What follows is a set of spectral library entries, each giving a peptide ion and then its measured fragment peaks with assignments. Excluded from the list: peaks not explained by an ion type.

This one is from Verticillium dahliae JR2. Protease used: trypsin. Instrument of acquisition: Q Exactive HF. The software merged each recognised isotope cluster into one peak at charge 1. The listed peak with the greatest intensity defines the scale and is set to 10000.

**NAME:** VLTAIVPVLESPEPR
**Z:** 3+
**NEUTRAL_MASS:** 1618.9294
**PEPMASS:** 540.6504
#1 145.098: 410 int(TA-CO)
#2 157.133: 398 int(AI-CO)
#3 169.134: 2786 int(VP-CO)
#4 173.092: 1788 int(TA)
#5 175.119: 1180 y1
#6 185.128: 332 int(AI)
#7 185.165: 7017 a2
#8 197.129: 2961 int(VP)
#9 213.160: 3149 b2
#10 215.139: 1428 int(LT)
#11 243.134: 1236 int(LE)
#12 255.145: 1859 y2-NH3
#13 268.166: 1320 int(LTA-H2O)
#14 272.172: 10000 y2
#15 286.176: 3149 int(LTA)
#16 296.197: 1116 b3-H2O
#17 310.214: 930 int(IVP)
#18 314.206: 500 b3
#19 357.249: 349 a4
#20 367.234: 2141 b4-H2O
#21 385.246: 2294 b4
#22 399.259: 324 int(LTAI)
#23 480.318: 1002 b5-H2O
#24 481.242: 365 y4-NH3
#25 498.262: 4597 y4
#26 579.386: 1031 b6-H2O
#27 585.299: 6387 y5
#28 597.396: 1708 b6
#29 694.450: 357 b7
#30 696.332: 555 y6-H2O
#31 714.342: 6064 y6
#32 827.429: 4265 y7
#33 926.491: 397 y8
#34 1005.531: 324 y9-H2O
#35 1023.548: 5332 y9
END
ID confidence: 99%